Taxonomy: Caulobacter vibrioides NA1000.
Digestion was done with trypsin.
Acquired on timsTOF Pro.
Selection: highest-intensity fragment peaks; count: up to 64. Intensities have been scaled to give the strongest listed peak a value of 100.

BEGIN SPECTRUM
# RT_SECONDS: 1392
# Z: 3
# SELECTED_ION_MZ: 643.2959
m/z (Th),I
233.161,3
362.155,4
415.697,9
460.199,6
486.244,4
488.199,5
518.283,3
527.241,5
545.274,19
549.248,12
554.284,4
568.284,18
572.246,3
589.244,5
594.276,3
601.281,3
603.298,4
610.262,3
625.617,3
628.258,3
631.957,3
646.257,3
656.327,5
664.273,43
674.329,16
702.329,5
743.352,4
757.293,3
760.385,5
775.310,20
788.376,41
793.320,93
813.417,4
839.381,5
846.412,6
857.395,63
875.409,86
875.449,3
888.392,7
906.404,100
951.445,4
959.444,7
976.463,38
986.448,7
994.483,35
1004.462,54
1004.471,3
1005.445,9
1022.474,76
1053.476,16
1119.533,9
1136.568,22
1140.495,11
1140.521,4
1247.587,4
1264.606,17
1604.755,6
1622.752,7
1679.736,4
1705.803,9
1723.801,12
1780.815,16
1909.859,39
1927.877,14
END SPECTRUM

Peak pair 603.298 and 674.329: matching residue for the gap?
Difference 71.031, in line with alanine (A) (residue mass 71.037).

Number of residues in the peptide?
18 residues long.

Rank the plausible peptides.
SHHALGANSFIEDKDTGE
Confidence: 99%

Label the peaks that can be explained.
[(362.155, "b3"), (460.199, "internal DKDT"), (488.199, "internal EDKD"), (527.241, "y9^2"), (549.248, "y5"), (568.284, "b11^2"), (603.298, "b6"), (646.257, "y6-H2O"), (656.327, "b7-H2O"), (664.273, "y6"), (674.329, "b7"), (760.385, "a8"), (775.310, "y7-H2O"), (788.376, "b8"), (793.320, "y7"), (857.395, "b9-H2O"), (875.409, "b9"), (888.392, "y8-H2O"), (906.404, "y8"), (994.483, "a10"), (1004.471, "b10-H2O"), (1005.445, "b10-NH3"), (1022.474, "b10"), (1053.476, "y9"), (1140.495, "y10"), (1247.587, "b12-NH3"), (1264.606, "b12"), (1604.755, "b15-H2O"), (1622.752, "b15"), (1705.803, "b16-H2O"), (1723.801, "b16"), (1780.815, "b17"), (1927.877, "precursor")]

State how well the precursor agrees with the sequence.
Since the calculated m/z is 643.2975, the error works out to -2.5 ppm.

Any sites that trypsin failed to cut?
Yes: after K14 (1 in all).